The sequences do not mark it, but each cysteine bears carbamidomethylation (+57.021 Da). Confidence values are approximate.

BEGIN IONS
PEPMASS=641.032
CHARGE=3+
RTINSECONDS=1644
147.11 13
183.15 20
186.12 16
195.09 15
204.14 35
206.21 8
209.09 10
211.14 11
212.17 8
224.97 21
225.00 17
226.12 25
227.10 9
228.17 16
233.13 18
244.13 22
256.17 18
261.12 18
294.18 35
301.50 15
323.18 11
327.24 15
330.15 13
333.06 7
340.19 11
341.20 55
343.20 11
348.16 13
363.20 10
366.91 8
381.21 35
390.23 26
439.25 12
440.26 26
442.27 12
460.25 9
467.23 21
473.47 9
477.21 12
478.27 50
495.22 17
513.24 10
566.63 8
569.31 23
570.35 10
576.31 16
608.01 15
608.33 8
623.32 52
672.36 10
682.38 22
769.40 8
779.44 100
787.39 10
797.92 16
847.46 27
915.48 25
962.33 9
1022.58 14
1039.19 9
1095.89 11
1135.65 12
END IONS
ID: VKVDKSELDKPLEVHGK - 99%
Modified residues: none
Calculated mass: 1920.0680 Da
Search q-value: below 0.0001
Order taken from the database: S6-E7, D9-K10
Assigned peaks: 147.11 [y(1)]; 186.12 [y(2)-H2O]; 195.09 [int(HG)]; 204.14 [y(2)]; 211.14 [b(2)-NH3]; 228.17 [b(2)]; 244.13 [int(DK)]; 323.18 [y(3)-H2O]; 327.24 [b(3)]; 341.20 [y(3)]; 343.20 [int(KVD)]; 381.21 [y(7)-H2O++]; 390.23 [y(7)++]; 439.25 [int(PLEV)]; 440.26 [y(4)]; 442.27 [b(4)]; 569.31 [y(5)]; 570.35 [b(5)]; 608.01 [y(16)+++]; 682.38 [y(6)]; 769.40 [b(7)-NH3]; 779.44 [y(7)]; 797.92 [y(14)++]; 847.46 [y(15)++]; 1022.58 [y(9)]; 1135.65 [y(10)]

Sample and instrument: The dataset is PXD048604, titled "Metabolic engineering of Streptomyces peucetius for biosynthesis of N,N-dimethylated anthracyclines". Species sampled: Streptomyces peucetius subsp. caesius. The peptides come from proteins digested with trypsin. Fragmentation: HCD; instrument: Q Exactive HF.